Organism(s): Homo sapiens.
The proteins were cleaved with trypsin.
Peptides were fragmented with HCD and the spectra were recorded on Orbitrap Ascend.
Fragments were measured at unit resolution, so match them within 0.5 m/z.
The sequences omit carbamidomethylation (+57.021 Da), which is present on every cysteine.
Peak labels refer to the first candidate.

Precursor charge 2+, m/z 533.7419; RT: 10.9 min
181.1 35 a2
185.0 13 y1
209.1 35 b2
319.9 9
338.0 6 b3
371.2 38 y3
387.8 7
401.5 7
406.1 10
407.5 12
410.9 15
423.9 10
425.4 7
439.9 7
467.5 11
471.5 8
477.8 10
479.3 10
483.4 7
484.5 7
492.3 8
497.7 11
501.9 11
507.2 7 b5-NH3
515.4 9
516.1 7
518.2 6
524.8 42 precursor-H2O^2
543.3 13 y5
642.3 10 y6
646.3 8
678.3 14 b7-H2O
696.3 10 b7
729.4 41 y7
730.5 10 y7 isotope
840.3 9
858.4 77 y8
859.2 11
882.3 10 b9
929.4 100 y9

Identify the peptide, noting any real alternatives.
HAESVGDGER[Label:13C(6)15N(4)] (0.99)